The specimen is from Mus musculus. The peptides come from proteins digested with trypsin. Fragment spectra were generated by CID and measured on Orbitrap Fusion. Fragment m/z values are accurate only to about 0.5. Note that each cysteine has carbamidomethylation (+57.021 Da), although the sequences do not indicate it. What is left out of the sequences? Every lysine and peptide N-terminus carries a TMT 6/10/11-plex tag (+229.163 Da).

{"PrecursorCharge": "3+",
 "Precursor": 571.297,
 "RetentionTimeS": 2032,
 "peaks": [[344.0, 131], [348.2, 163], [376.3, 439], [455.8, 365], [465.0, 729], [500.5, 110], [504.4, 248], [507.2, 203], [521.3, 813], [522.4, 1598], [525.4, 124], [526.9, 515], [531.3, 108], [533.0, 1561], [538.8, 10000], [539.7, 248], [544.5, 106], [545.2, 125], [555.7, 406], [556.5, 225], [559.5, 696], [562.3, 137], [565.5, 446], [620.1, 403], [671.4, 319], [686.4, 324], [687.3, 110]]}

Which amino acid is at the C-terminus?
Lysine, written K.

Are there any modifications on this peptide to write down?
Yes, it bears phosphorylation on S9.

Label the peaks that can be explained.
| m/z | ion |
|---|---|
| 376.3 | y1+ |
| 465.0 | b7++ |
| 504.4 | y2+ |
| 521.3 | b8++ |
| 538.8 | prec-H3PO4+++ |
| 555.7 | b9-H3PO4++ |
| 620.1 | b10-H3PO4++ |
| 671.4 | y3+ |
| 686.4 | y4-H3PO4+ |
| 687.3 | y4-H3PO4+ isotope |

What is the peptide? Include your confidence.
ASHSTSQLS(ph)QK [very likely]

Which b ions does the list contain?
b7 and b8.

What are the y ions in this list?
y1, y2 and y3.

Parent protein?
WD repeat-containing protein 37 (Wdr37, Q8CBE3), residues 111 to 121.